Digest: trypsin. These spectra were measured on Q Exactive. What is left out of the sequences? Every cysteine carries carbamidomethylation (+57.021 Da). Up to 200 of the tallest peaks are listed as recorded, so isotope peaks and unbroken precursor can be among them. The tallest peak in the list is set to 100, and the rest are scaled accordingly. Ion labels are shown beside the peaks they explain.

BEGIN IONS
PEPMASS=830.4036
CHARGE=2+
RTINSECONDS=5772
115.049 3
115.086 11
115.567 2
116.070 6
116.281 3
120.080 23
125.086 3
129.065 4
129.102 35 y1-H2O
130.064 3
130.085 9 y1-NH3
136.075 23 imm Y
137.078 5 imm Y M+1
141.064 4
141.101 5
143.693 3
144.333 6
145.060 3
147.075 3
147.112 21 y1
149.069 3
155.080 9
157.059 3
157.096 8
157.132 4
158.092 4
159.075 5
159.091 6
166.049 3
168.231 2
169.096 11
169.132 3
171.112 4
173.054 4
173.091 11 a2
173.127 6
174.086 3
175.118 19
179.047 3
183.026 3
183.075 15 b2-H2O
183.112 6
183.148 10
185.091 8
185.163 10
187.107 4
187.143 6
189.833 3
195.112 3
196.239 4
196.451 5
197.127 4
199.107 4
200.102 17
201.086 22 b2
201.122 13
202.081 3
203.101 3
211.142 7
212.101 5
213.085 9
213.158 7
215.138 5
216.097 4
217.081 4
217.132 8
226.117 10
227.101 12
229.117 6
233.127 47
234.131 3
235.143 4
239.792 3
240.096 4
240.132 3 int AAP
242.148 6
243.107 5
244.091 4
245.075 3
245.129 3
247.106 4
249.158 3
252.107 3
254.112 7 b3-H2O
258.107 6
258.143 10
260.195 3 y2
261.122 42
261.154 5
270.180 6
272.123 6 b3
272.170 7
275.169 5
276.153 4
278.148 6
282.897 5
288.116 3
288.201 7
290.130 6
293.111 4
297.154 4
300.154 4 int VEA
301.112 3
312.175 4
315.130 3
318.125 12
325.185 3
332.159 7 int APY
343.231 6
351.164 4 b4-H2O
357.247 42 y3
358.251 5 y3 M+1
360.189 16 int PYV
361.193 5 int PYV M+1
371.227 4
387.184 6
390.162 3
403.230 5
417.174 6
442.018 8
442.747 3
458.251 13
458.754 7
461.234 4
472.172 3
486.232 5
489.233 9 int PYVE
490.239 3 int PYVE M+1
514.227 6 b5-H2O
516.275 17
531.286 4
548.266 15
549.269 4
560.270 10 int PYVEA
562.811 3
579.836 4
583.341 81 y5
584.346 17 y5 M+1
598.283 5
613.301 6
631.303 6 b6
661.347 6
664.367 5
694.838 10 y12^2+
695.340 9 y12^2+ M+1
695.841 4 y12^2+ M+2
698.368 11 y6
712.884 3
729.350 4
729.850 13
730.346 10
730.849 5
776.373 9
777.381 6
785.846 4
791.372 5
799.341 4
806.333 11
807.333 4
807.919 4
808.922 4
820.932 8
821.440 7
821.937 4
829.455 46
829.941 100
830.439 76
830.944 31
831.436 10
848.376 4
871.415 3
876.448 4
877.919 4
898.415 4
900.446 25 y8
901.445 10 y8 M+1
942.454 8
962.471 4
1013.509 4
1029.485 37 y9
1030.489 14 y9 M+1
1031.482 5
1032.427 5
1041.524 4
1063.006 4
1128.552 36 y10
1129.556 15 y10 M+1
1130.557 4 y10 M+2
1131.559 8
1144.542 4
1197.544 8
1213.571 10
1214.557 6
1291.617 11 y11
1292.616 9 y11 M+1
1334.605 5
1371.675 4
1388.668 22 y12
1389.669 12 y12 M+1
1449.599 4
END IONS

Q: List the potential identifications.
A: EAAPYVEAMDPEPLK
Probability: 0.99
Not ruled out: none

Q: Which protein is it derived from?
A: Apolipoprotein A-IV (LOC115578371, A0A671Z2I7), residues 139 to 153.

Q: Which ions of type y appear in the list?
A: y1, y2, y3, y5, y6, y8, y9, y10, y11 and y12.